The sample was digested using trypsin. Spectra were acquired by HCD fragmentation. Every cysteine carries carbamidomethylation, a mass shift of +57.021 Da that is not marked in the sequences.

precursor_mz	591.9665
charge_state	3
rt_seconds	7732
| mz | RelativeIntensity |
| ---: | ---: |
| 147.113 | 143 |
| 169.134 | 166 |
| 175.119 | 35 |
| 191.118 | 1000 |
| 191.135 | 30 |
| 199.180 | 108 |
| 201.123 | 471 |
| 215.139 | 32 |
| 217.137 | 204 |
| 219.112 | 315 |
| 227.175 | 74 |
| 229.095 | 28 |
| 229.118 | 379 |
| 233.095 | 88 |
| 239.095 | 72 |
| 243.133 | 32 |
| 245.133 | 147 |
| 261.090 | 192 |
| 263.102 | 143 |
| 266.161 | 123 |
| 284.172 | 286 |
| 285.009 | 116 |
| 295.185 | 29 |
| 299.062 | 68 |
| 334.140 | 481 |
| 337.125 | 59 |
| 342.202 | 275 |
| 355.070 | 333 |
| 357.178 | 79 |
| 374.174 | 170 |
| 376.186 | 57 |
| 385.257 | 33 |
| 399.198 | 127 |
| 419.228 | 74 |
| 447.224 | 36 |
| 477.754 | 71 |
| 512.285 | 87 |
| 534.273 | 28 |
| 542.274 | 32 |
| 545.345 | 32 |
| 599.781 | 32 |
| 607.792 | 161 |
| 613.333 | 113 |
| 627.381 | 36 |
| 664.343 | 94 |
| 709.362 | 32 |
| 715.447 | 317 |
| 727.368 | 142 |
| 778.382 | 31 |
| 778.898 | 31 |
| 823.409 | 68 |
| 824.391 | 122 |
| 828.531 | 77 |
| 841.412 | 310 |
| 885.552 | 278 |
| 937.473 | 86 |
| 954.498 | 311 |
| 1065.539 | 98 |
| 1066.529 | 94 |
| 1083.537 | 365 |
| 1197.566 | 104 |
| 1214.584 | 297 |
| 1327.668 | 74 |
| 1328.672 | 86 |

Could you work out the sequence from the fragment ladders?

With a charge of 3+, the precursor at m/z 591.9665 amounts to 1772.878 Da as a neutral molecule.

y series, C-terminal residue first, counted from water plus a proton (19.018):
y1 147.113: +128.095 = K
y2 284.172: +137.059 = H
y3 399.198: +115.026 = D
y4 512.285: +113.087 = L/I
y5 613.333: +101.048 = T
y6 727.368: +114.035 = N
y7 841.412: +114.044 = N
y8 954.498: +113.086 = L/I
y9 1083.537: +129.039 = E
y10 1214.584: +131.047 = M
y11 1327.668: +113.084 = L/I
From the last y ion to the whole peptide (MH+): 446.22 = a stretch that the mass alone does not identify

Reading from the N-terminal end, the b series starts at a proton (1.007):
b2 219.112: +218.105 = a gap (could be A + F, in either order)
b3 334.140: +115.028 = D
b4 447.224: +113.084 = L/I

Combined: <gap 218.105>DLLMELNNTLDHK. These steps give only the mass of each gap. L is written for L/I.

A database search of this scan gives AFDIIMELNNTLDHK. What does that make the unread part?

218.105: AF, 218.106 by calculation
Whole peptide: calculated 1772.877 Da, measured 1772.878.

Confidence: 0.99
Annotated peaks:
y1 147.113
y2 284.172
y3 399.198
y4 512.285
y5 613.333
y6 727.368
y7 841.412
y8 954.498
y8^2 477.754
y9 1083.537
y9^2 542.274
y10 1214.584
y10^2 607.792
y11 1327.668
y11^2 664.343
b2 219.112
b3 334.140
b4 447.224
y2-H2O 266.161
y6-H2O 709.362
y7-H2O 823.409
y7-NH3 824.391
y8-NH3 937.473
y9-H2O 1065.539
y10-NH3 1197.566
a2 191.118
a4 419.228
int(II-CO) 199.180
int(DI-CO) 201.123
int(TL) 215.139
int(IM-CO) 217.137
int(II) 227.175
int(NN) 229.095
int(DI) 229.118
int(ME-CO) 233.095
int(EL) 243.133
int(IM) 245.133
int(ME) 261.090
int(FD) 263.102
int(DII) 342.202
int(IME) 374.174
int(FDI) 376.186
y11 isotope 1328.672
Probable co-eluting peptide: DAIGIGLLSVAR, charge 2, m/z 592.85; its peaks: y1 175.119, b4 357.178, y7 715.447, y8 828.531, y9 885.552